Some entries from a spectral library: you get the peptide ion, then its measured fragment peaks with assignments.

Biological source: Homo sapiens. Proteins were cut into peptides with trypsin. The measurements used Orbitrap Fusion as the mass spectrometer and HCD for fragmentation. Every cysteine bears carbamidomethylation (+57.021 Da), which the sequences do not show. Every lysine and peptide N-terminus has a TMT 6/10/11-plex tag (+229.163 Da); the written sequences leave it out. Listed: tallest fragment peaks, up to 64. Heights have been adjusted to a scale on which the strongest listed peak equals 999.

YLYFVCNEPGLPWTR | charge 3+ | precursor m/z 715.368
102.055   14 <imm E>, 116.016   13, 120.081   156 <imm F>
133.043   134 <imm C(cam)>, 136.076   29 <imm Y>, 155.082   86 <int(PG)>
173.460   33, 175.119   60 <y1>, 184.072   15
216.098   22 <int(NE-CO)>, 226.082   49 <int(NE-H2O)>, 230.059   25
230.170   37 <intact tag>, 240.170   25, 244.093   47 <int(NE)>
256.144   25 <int(PW-CO)>, 258.054   27, 259.140   13 <y2-NH3>
260.107   16 <int(VC)>, 268.165   42 <int(PGL)>, 275.081   109 <int(CN)>
276.167   37 <y2>, 280.153   47 <y4²⁺>, 284.139   47 <int(PW)>
316.166   15, 365.239   14 <a1>, 374.149   13 <int(VCN)>
385.186   16 <int(PWT)>, 387.096   33, 393.233   82 <b1>
404.123   82 <int(CNE)>, 408.728   14, 413.732   56 <y7²⁺>
462.246   38 <y3>, 478.323   21 <a2>, 506.318   183 <b2>
542.272   86 <y4-NH3>, 559.299   424 <y4>, 641.387   42 <a3>
659.821   50, 668.380   18, 669.382   528 <b3>
672.383   38 <y5>, 729.405   138 <y6>, 788.455   86 <a4>
809.433   42 <y7-NH3>, 815.448   23, 816.450   702 <b4>
826.457   999 <y7>, 887.524   45 <a5>, 914.521   16
915.519   390 <b5>, 937.490   30 <y8-H2O>, 955.500   60 <y8>
984.541   51, 1047.555   29 <a6>, 1052.519   25 <y9-NH3>
1069.543   104 <y9>, 1075.550   76 <b6>, 1189.593   41 <b7>
1212.547   37 <y10-NH3>, 1229.574   68 <y10>, 1290.638   20 <a8>
1318.634   64 <b8>
Certainty: secure, 99%

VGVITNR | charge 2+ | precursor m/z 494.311
110.071   32, 112.087   41 <imm R-NH3>, 157.072   16
158.092   59 <y1-NH3>, 173.150   16, 173.461   72
175.119   281 <y1>, 176.159   15, 188.159   16
213.099   16, 216.098   24, 230.170   333 <intact tag>
238.082   19, 248.181   25, 255.109   43
272.135   88 <y2-NH3>, 289.162   28 <y2>, 301.243   163 <a1>
329.238   152 <b1>, 338.146   16, 341.229   17
350.234   22, 356.156   56, 373.183   57 <y3-NH3>
386.260   75 <b2>, 390.208   27 <y3>, 406.264   75
448.281   16, 457.333   70 <a3>, 461.791   999
463.309   19, 469.241   16, 472.298   122
476.300   16, 476.793   18, 477.284   35
485.332   326 <b3>, 485.799   206 <parent-NH3²⁺>, 503.291   38 <y4>
570.419   36 <a4>, 598.413   316 <b4>, 602.363   21 <y5>
610.377   32, 634.885   24, 642.358   20 <y6-NH3>
655.435   18, 659.383   380 <y6>, 681.449   41 <b5-H2O>
693.414   32, 699.461   182 <b5>, 716.487   22
758.453   171, 764.452   60, 765.450   103
768.457   86, 785.516   31, 789.471   15
812.461   25, 813.509   114 <b6>, 814.497   70
815.478   50, 829.493   197, 830.490   522
833.498   456
Certainty: secure, 99%

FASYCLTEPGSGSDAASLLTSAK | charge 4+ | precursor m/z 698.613
102.055   84 <imm E>, 110.071   154, 120.081   145 <imm F>
133.043   216 <imm C(cam)>, 136.076   280 <imm Y>, 173.453   140
173.463   159, 197.129   97, 230.170   236 <intact tag>
248.180   177, 357.160   143, 358.203   75
376.275   664 <y1>, 377.238   69 <b1>, 384.199   106
429.705   64, 447.313   496 <y2>, 448.282   87
473.328   73, 483.184   72, 489.358   86
501.194   210 <int(PGSGSD)>, 515.303   66, 517.298   65 <b3-H2O>
527.766   132, 534.345   653 <y3>, 535.308   303 <b3>
536.771   112, 554.220   74, 572.232   80
611.329   67, 635.393   999 <y4>, 643.269   140
646.366   70, 670.376   86, 680.360   87 <b4-H2O>
712.292   113, 724.410   76, 730.300   117
748.478   364 <y5>, 767.390   201, 786.926   105 <y15-H2O²⁺>
795.932   360 <y15²⁺>, 810.471   75, 815.390   68
825.377   135, 830.412   94 <a5>, 843.384   131
858.402   706 <b5>, 861.564   120 <y6>, 871.971   128
891.983   66, 916.436   122, 923.980   107
948.594   173 <y7>, 956.467   91, 971.483   212 <b6>
1019.637   114 <y8>, 1054.520   186 <b7-H2O>, 1072.535   197 <b7>
1090.669   82 <y9>, 1183.565   79 <b8-H2O>, 1184.575   85 <b8-H2O M+1>
1201.576   451 <b8>
Certainty: secure, 99%

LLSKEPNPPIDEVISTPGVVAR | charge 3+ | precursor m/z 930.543
103.431   61, 110.071   74, 138.055   56
173.453   211, 173.462   421, 175.119   160 <y1>
230.170   374 <intact tag>, 248.181   223, 315.259   59 <a1>
343.254   177 <b1>, 376.275   137, 423.224   59 <int(PPID)>
432.256   56, 456.339   117 <b2>, 501.342   139
515.339   503 <b5²⁺>, 598.369   267 <y6>, 606.892   162
612.374   71 <b7-NH3²⁺>, 620.387   56, 620.887   999 <b7²⁺>
647.419   81, 651.335   55 <int(PPIDEV)>, 668.376   56
669.413   240 <b8²⁺>, 699.416   111 <y7>, 774.483   119 <b10²⁺>
775.432   643 <y15²⁺>, 786.448   372 <y8>, 831.996   303 <b11²⁺>
882.521   62, 887.513   89 <b12-H2O²⁺>, 888.516   469
896.520   325 <b12²⁺>, 899.004   73, 899.533   354 <y9>
907.009   76, 910.532   79, 914.495   424
915.780   65, 915.874   78, 924.872   233 <parent-NH3³⁺>
946.052   263 <b13²⁺>, 998.601   150 <y10>, 1002.595   72 <b14²⁺>
1003.097   132 <b14²⁺ M+1>, 1029.672   287 <b5>, 1083.643   56
1084.634   62, 1127.639   312 <y11>, 1168.150   104
1212.770   67 <a7>, 1224.190   72 <y21²⁺>, 1224.699   139 <y21²⁺ M+1>
1225.186   81, 1227.938   94, 1240.766   569 <b7>
1242.659   250 <y12>, 1316.247   67, 1316.748   225
1452.807   362 <y14>, 1549.855   445 <y15>, 1760.948   140 <y17>
1761.951   173 <y17 M+1>
Certainty: secure, 99%